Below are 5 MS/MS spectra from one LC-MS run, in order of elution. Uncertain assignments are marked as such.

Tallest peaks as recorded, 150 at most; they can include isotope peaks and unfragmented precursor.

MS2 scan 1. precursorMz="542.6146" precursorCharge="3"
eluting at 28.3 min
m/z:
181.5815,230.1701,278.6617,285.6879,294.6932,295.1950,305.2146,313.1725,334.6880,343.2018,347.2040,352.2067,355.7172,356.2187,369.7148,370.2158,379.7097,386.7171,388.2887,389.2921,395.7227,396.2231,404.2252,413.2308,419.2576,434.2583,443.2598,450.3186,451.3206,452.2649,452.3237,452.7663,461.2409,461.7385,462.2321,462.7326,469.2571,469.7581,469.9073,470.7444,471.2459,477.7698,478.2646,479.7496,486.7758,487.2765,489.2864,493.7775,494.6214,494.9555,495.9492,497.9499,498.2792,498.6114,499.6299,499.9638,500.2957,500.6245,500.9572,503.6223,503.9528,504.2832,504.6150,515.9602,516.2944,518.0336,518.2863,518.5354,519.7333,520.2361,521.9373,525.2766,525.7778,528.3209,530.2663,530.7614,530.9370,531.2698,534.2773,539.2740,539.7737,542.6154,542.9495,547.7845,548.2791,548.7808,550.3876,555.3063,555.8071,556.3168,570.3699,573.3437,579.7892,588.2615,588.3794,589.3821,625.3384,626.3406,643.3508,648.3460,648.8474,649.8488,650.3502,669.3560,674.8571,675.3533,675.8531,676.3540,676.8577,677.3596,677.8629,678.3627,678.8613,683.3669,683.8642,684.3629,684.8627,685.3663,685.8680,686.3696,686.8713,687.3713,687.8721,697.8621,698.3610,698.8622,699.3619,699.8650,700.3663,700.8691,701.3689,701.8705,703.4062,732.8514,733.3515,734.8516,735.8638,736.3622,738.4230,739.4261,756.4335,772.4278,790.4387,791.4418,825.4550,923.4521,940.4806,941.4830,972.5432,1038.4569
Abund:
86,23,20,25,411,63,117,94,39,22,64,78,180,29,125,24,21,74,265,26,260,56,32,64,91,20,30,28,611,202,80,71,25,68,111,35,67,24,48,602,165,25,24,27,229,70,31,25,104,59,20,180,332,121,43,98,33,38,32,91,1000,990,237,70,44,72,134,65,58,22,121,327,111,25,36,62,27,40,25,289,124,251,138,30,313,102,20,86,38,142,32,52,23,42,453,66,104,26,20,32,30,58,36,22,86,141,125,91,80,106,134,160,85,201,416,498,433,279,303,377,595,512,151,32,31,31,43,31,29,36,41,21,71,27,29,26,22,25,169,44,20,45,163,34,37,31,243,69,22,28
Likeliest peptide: [TMTpro]-NHS[Phospho]ISDHK[TMTpro] (confidence 0.99)
Chemical formula: C54[13C]14H111N16[15N]4O23P; Share of listed intensity explained: 35%; From protein: Potassium channel domain-containing protein (PF3D7_1436100, Q8ILA3)
Ions assigned: 278.66 [b2++]; 294.69 [y2++]; 295.20 [y2++ M+1]; 305.21 [intact tag]; 313.17 [b3-H3PO4++]; 343.20 [y3-H2O++]; 352.21 [y3++]; 369.71 [b4-H3PO4++]; 370.22 [b4-H3PO4++ M+1]; 386.72 [y4-H2O++]; 395.72 [y4++]; 396.22 [y4++ M+1]; 413.23 [b5-H3PO4++]; 419.26 [b1]; 443.26 [y5-H2O++]; 451.32 [y1]; 452.26 [y5++]; 452.32 [y1 M+1]; 452.77 [y5++ M+1]; 470.74 [b6-H3PO4++]; 471.25 [b6-H3PO4++ M+1]; 486.78 [y6-H3PO4++]; 487.28 [y6-H3PO4++ M+1]; 519.73 [b6++]; 520.24 [b6++ M+1]; 528.32 [a2]; 539.27 [b7-H3PO4++]; 539.77 [b7-H3PO4++ M+1]; 542.62 [precursor+++]; 542.95 [precursor+++ M+1]; 555.31 [y7-H3PO4++]; 555.81 [y7-H3PO4++ M+1]; 556.32 [b2]; 570.37 [y2-H2O]; 588.26 [b7++]; 588.38 [y2]; 589.38 [y2 M+1]; 625.34 [b3-H3PO4]; 626.34 [b3-H3PO4 M+1]; 703.41 [y3]; 738.42 [b4-H3PO4]; 739.43 [b4-H3PO4 M+1]; 772.43 [y4-H2O]; 790.44 [y4]; 791.44 [y4 M+1]; 825.46 [b5-H3PO4]; 940.48 [b6-H3PO4]; 941.48 [b6-H3PO4 M+1]; 972.54 [y6-H3PO4]; 1038.46 [b6]

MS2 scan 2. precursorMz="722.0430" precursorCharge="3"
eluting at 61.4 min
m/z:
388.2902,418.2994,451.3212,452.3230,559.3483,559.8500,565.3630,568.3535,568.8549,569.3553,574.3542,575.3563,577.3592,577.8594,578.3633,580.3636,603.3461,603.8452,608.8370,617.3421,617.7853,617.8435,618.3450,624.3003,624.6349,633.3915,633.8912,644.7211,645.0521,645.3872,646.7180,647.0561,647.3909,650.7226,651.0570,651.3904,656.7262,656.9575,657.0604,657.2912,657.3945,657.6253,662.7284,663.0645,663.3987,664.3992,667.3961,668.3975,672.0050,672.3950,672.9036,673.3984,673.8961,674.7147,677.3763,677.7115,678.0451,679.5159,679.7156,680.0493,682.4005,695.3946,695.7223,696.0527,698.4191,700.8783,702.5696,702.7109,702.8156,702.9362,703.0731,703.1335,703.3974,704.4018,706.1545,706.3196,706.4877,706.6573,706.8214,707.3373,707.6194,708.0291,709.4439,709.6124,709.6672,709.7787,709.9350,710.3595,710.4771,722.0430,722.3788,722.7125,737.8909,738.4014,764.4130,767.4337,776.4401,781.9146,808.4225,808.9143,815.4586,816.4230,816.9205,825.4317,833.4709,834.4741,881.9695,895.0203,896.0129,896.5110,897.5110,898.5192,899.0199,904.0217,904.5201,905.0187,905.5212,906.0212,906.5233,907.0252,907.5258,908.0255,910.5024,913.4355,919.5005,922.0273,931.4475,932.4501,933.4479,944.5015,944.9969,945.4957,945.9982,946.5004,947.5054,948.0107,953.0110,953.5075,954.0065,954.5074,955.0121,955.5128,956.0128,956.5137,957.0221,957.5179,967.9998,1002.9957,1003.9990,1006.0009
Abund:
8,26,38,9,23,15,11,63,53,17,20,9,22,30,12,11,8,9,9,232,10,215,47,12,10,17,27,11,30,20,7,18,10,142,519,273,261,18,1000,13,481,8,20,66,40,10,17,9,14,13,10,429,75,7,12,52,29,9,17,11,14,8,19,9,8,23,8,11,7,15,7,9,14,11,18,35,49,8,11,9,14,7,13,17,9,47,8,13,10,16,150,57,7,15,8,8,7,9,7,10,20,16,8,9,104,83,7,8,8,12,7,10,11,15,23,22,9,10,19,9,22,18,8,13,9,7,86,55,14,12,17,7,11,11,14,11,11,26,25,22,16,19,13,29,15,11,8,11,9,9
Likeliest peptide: [TMTpro]-LS[Phospho]SEK[TMTpro]PS[Phospho]SEK[TMTpro] (confidence 0.45); or [TMTpro]-LSS[Phospho]EK[TMTpro]PS[Phospho]SEK[TMTpro] (confidence 0.35); or [TMTpro]-LS[Phospho]SEK[TMTpro]PSS[Phospho]EK[TMTpro] (confidence 0.10); or [TMTpro]-LSS[Phospho]EK[TMTpro]PSS[Phospho]EK[TMTpro] (confidence 0.05)
Too few site-determining ions to place the modification firmly.
From protein: RNA-binding protein, putative (PF3D7_0416000, Q8I1S7)
Ions assigned (top candidate): 418.30 [b1]; 451.32 [y1]; 452.32 [y1 M+1]; 568.35 [b5-H3PO4++]; 568.85 [b5-H3PO4++ M+1]; 569.36 [b5-H3PO4++ M+2]; 574.35 [b3-H3PO4]; 575.36 [b3-H3PO4 M+1]; 580.36 [y2]; 617.34 [b5++]; 617.84 [b5++ M+1]; 618.35 [b5++ M+2]; 633.39 [y6-H3PO4++]; 667.40 [y3]; 668.40 [y3 M+1]; 703.40 [b4-H3PO4]; 704.40 [b4-H3PO4 M+1]; 722.04 [precursor+++]; 737.89 [y7-H2O++]; 808.42 [b9-H3PO4++]; 833.47 [y5-H3PO4]; 834.47 [y5-H3PO4 M+1]; 913.44 [y5-H2O]; 931.45 [y5]; 932.45 [y5 M+1]; 933.45 [y5 M+2]

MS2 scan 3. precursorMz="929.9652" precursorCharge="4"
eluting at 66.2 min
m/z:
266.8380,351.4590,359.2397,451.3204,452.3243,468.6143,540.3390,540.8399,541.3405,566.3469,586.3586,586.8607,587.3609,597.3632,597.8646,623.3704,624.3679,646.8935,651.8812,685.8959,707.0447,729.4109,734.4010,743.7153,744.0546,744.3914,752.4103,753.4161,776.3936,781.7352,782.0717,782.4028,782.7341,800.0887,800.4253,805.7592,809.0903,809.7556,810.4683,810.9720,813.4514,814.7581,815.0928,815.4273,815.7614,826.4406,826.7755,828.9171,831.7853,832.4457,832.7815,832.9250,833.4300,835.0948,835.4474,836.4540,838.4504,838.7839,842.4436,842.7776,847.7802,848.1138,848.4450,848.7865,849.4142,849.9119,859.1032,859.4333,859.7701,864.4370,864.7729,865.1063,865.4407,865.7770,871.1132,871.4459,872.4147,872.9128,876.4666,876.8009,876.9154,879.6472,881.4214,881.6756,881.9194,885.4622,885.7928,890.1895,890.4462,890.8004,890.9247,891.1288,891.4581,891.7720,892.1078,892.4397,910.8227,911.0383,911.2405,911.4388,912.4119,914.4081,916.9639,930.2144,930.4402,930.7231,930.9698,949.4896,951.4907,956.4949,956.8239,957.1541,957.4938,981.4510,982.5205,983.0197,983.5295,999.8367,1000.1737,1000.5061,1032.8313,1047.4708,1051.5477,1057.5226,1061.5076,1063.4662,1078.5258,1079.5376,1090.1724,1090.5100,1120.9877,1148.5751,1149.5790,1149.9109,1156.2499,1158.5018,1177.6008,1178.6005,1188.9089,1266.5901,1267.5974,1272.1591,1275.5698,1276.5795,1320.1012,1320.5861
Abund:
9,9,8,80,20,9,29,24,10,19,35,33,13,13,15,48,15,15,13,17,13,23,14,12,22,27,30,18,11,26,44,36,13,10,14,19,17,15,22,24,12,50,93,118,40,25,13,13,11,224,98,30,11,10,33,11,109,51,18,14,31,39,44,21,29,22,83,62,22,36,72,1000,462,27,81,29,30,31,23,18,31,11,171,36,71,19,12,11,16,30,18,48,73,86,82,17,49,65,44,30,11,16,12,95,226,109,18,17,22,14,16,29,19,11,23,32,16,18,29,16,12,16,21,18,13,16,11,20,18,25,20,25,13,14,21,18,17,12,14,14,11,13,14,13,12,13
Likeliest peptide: [TMTpro]-K[TMTpro]INDNVNNVNDDHQNVVENT[Phospho]EGDK[TMTpro] (confidence 0.99)
Chemical formula: C133[13C]21H250N39[15N]6O58P; Share of listed intensity explained: 23%; From protein: Protein CINCH (PF3D7_0407800, Q9U0K8)
Ions assigned: 451.32 [y1]; 452.32 [y1 M+1]; 540.34 [b4++]; 540.84 [b4++ M+1]; 541.34 [b4++ M+2]; 566.35 [y2]; 597.36 [b5++]; 597.86 [b5++ M+1]; 623.37 [y3]; 624.37 [y3 M+1]; 646.89 [b6++]; 734.40 [y4-H2O]; 743.72 [b14+++]; 744.05 [b14+++ M+1]; 744.39 [b14+++ M+2]; 752.41 [y4]; 753.42 [y4 M+1]; 781.74 [b15+++]; 782.07 [b15+++ M+1]; 782.40 [b15+++ M+2]; 782.73 [b15+++ M+3]; 810.47 [b9++]; 810.97 [b9++ M+1]; 814.76 [b16+++]; 815.09 [b16+++ M+1]; 815.43 [b16+++ M+2]; 815.76 [b16+++ M+3]; 835.45 [y5-H3PO4]; 836.45 [y5-H3PO4 M+1]; 847.78 [b17+++]; 848.11 [b17+++ M+1]; 848.45 [b17+++ M+2]; 848.79 [b17+++ M+3]; 890.80 [b18+++]; 891.13 [b18+++ M+1]; 891.46 [b18+++ M+2]; 949.49 [y6-H3PO4]; 982.52 [b12++]; 983.02 [b12++ M+1]; 983.53 [b12++ M+2]; 1047.47 [y6]; 1078.53 [y7-H3PO4]; 1158.50 [y7-H2O]; 1177.60 [y8-H3PO4]; 1178.60 [y8-H3PO4 M+1]; 1275.57 [y8]; 1276.58 [y8 M+1]

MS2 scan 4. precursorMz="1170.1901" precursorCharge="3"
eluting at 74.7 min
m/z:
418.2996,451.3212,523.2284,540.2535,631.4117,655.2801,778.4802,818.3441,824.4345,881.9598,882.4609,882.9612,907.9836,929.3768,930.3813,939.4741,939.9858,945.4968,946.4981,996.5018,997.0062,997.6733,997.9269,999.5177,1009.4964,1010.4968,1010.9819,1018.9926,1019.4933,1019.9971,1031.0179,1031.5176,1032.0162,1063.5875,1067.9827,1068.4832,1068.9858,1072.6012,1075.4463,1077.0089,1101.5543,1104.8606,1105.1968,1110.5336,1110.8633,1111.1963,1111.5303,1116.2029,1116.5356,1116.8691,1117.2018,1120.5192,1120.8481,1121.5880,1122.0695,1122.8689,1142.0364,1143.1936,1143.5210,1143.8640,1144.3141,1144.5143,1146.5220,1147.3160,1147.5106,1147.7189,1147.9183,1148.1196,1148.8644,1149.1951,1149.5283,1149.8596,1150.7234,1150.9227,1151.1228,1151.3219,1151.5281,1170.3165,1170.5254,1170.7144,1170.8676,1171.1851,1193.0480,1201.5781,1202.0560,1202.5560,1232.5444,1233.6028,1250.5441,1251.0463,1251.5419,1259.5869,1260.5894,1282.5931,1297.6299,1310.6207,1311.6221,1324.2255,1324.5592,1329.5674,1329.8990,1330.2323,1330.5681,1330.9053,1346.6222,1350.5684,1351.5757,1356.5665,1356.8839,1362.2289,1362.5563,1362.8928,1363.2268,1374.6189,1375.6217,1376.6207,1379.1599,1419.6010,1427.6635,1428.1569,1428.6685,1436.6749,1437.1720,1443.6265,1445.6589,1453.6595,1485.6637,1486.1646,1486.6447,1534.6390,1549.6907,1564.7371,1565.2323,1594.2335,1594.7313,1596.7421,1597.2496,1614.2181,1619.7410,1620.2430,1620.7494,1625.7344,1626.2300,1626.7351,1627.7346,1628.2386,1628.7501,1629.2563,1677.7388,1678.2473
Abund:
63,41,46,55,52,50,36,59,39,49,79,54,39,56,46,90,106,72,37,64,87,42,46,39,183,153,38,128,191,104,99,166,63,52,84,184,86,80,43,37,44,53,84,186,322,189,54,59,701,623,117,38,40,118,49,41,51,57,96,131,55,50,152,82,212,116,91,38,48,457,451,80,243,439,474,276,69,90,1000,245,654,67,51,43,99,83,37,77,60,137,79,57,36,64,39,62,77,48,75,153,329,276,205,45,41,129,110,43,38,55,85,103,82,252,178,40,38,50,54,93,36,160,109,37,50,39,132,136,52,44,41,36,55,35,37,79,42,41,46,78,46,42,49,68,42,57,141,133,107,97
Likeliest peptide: [TMTpro]-LTNM[Oxidation]NDSYDAK[TMTpro]NS[Phospho]GFAEQYDQQQH (confidence 0.99)
Chemical formula: C133[13C]14H221N36[15N]4O55PS; Share of listed intensity explained: 22%; From protein: Ring-exported protein 2 (PF3D7_0936000, Q8I2G0)
Ions assigned: 418.30 [b1]; 523.23 [y4-NH3]; 540.25 [y4]; 655.28 [y5]; 818.34 [y6]; 929.38 [y7-NH3]; 930.38 [y7-NH3 M+1]; 945.50 [b6-CH4SO]; 946.50 [b6-CH4SO M+1]; 996.50 [b12++]; 997.01 [b12++ M+1]; 1009.50 [b6]; 1010.50 [b6 M+1]; 1018.99 [y15-H3PO4++]; 1019.49 [y15-H3PO4++ M+1]; 1020.00 [y15-H3PO4++ M+2]; 1031.02 [b13-H3PO4++]; 1031.52 [b13-H3PO4++ M+1]; 1032.02 [b13-H3PO4++ M+2]; 1067.98 [y15++]; 1068.48 [y15++ M+1]; 1068.99 [y15++ M+2]; 1075.45 [y8]; 1148.86 [precursor-CH4SO+++]; 1250.54 [y18++]; 1251.05 [y18++ M+1]; 1251.54 [y18++ M+2]; 1259.59 [b8]; 1260.59 [b8 M+1]; 1310.62 [b9-CH4SO]; 1311.62 [b9-CH4SO M+1]; 1346.62 [a9]; 1350.57 [y11]; 1351.58 [y11 M+1]; 1356.57 [y20-NH3++]; 1374.62 [b9]; 1375.62 [b9 M+1]; 1376.62 [b9 M+2]; 1419.60 [y12-H3PO4]; 1427.66 [b19++]; 1428.16 [b19++ M+1]; 1428.67 [b19++ M+2]; 1445.66 [b10]

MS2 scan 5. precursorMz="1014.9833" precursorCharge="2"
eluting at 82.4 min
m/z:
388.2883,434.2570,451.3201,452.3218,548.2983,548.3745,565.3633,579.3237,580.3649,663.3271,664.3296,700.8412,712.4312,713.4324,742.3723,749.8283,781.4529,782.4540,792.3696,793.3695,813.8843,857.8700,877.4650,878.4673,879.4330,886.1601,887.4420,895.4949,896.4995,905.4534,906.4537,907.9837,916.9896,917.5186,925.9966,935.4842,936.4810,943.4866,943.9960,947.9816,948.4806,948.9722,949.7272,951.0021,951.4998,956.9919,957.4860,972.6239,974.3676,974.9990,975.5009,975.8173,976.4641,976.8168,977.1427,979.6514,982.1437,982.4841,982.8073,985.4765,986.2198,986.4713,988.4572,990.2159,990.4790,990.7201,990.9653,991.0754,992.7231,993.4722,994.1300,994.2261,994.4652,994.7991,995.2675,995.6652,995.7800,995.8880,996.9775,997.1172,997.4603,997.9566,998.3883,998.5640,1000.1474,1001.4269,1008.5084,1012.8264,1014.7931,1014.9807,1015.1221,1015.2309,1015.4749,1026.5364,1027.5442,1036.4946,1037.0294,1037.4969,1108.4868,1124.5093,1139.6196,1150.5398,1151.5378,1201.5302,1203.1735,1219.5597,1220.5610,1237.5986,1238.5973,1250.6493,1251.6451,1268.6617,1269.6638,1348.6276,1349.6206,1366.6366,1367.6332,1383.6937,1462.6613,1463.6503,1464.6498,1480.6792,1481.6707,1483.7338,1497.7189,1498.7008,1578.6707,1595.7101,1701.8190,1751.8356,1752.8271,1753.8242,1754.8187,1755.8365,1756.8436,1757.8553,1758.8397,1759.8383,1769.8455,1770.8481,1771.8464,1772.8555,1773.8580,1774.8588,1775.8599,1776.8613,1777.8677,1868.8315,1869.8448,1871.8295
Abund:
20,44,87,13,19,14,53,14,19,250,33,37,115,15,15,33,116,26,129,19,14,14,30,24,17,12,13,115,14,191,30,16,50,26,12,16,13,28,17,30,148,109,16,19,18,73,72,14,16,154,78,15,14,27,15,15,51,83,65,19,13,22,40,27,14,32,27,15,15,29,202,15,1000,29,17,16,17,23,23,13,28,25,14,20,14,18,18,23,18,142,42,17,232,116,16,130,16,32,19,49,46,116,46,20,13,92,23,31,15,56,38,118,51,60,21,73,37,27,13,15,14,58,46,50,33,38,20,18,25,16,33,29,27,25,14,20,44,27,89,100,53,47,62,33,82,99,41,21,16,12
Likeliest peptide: [TMTpro]-ENDEIMNS[Phospho]FNK[TMTpro] (confidence 0.99)
Chemical formula: C71[13C]14H136N17[15N]4O31PS; Share of listed intensity explained: 40%; From protein: Uncharacterized protein (PF3D7_1239800, Q8I525)
Ions assigned: 434.26 [b1]; 451.32 [y1]; 452.32 [y1 M+1]; 548.30 [b2]; 565.36 [y2]; 663.33 [b3]; 664.33 [b3 M+1]; 712.43 [y3]; 713.43 [y3 M+1]; 781.45 [y4-H3PO4]; 782.45 [y4-H3PO4 M+1]; 792.37 [b4]; 793.37 [b4 M+1]; 877.47 [a5]; 878.47 [a5 M+1]; 879.43 [y4]; 887.44 [b5-H2O]; 895.49 [y5-H3PO4]; 896.50 [y5-H3PO4 M+1]; 905.45 [b5]; 906.45 [b5 M+1]; 993.47 [y5]; 1014.98 [precursor++]; 1015.47 [precursor++ M+1]; 1026.54 [y6-H3PO4]; 1027.54 [y6-H3PO4 M+1]; 1036.49 [b6]; 1037.50 [b6 M+1]; 1124.51 [y6]; 1139.62 [y7-H3PO4]; 1150.54 [b7]; 1151.54 [b7 M+1]; 1219.56 [b8-H3PO4]; 1220.56 [b8-H3PO4 M+1]; 1237.60 [y7]; 1238.60 [y7 M+1]; 1268.66 [y8-H3PO4]; 1269.66 [y8-H3PO4 M+1]; 1348.63 [y8-H2O]; 1349.62 [y8-H2O M+1]; 1366.64 [y8]; 1367.63 [y8 M+1]; 1383.69 [y9-H3PO4]; 1463.65 [y9-H2O]; 1464.65 [y9-H2O M+1]; 1480.68 [b10-H3PO4]; 1481.67 [b10-H3PO4 M+1]; 1595.71 [y10]

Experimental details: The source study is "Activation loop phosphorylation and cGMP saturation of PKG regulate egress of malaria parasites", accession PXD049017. The biological material was derived from Plasmodium falciparum 3D7. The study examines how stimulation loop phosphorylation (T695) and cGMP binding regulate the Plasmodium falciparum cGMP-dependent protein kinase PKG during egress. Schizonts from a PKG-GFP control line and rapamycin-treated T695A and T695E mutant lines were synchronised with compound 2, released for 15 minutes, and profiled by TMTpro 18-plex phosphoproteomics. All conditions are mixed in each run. Protein digestion was performed with trypsin. Spectra were acquired by CID fragmentation; the instrument was Orbitrap Eclipse.